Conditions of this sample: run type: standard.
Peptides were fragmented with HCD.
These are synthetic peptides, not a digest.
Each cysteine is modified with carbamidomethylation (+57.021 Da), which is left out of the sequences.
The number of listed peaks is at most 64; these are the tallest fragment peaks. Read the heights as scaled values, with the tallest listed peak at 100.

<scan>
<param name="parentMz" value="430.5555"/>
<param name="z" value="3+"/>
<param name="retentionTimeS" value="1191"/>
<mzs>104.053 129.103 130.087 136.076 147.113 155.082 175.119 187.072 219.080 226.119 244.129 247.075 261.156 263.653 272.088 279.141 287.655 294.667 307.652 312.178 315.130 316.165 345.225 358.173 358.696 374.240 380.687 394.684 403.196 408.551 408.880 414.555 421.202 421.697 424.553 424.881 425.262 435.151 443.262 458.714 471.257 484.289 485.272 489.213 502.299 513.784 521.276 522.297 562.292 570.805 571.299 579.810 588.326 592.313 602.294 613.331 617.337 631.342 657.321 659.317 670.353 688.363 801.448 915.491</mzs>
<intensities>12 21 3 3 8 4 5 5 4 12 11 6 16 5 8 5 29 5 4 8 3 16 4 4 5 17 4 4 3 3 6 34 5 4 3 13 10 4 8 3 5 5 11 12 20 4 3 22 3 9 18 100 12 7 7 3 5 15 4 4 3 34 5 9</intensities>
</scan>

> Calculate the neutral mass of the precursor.
A neutral mass of 1288.645 Da follows from (m/z − 1.00728) × 3.

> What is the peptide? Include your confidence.
MDKNIGEQLNK (99%)

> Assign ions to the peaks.
579.81 y10++
688.36 y6
522.30 y9++
129.10 y1-H2O
502.30 y4
571.30 y10-NH3++
374.24 y3
261.16 y2
631.34 y5
424.88 precursor-NH3+++
104.05 Imm-M
489.21 b4
485.27 y4-NH3
244.13 y2-NH3
915.49 y8
570.81 y10-H2O++
147.11 y1
602.29 b5
247.08 b2
471.26 DKNI internal
801.45 y7
484.29 y4-H2O
187.07 GE internal
358.17 DKN internal
394.68 b7++
219.08 a2
659.32 b6
513.78 y9-NH3++
670.35 y6-H2O
130.09 y1-NH3
424.55 precursor-H2O+++
458.71 b8++
315.13 GEQ internal
613.33 y5-H2O

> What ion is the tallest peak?
mz=579.810; ion=y10++; description=the last 10 residues (DKNIGEQLNK), charge 2+

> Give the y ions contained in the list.
y1, y2, y3, y4, y5, y6, y7, y8, y9 and y10.